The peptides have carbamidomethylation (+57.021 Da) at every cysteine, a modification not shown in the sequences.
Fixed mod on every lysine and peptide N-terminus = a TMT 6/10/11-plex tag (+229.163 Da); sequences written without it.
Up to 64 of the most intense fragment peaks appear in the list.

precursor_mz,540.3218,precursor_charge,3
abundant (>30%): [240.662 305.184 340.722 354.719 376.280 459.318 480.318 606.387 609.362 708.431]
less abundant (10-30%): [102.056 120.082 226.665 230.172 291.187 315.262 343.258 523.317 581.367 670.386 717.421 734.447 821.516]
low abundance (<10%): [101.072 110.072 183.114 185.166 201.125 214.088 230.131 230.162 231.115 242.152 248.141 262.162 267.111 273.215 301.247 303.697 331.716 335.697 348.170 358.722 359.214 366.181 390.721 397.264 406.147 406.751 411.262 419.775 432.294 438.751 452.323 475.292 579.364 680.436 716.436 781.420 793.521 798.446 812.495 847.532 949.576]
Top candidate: IHEVLQFM[Oxidation]K
Match confidence: very strong
Other candidates: none close
Elemental formula: C69[13C]8H125N15[15N]2O18S | Calculated mass: 1617.9318 Da | Precursor error: +7.2 ppm | Share of listed intensity explained: 82% | Backbone bonds with an ion: 8 of 8 | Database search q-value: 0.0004 | Protein: Methylenetetrahydrofolate reductase (Dhaf_0077, B8FY41) | Protein's organism: Desulfitobacterium hafniense | Order not shown by the fragments: none
Explained peaks: imm. Q = 101.072 | imm. E = 102.056 | imm. H = 110.072 | imm. F = 120.082 | y2-CH4SO++ = 230.162 | whole tag = 230.172 | b2++ = 240.662 | int(LQ) = 242.152 | y2++ = 262.162 | int(HE) = 267.111 | y3-CH4SO++ = 303.697 | b3++ = 305.184 | a1 = 315.262 | y3++ = 335.697 | b1 = 343.258 | int(HEV-H2O) = 348.170 | b4++ = 354.719 | int(HEV) = 366.181 | y1 = 376.280 | b5++ = 411.262 | a2 = 452.323 | y2-CH4SO = 459.318 | b6++ = 475.292 | b2 = 480.318 | y2 = 523.317 | a3 = 581.367 | y3-CH4SO = 606.387 | b3 = 609.362 | y3 = 670.386 | a4 = 680.436 | b4 = 708.431 | y4-CH4SO = 734.447 | y4-NH3 = 781.420 | a5 = 793.521 | y4 = 798.446 | b5 = 821.516 | y5-CH4SO = 847.532 | b6 = 949.576

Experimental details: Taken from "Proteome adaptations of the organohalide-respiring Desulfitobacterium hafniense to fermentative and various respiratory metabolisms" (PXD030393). organism=Desulfitobacterium hafniense DCB-2. Experimental condition: strain: DCB-2; material: cells; extract: OFF-Gel peptide fraction; fraction: 09. Proteins were digested with trypsin. Spectra from Orbitrap Fusion Lumos, fragmentation method HCD.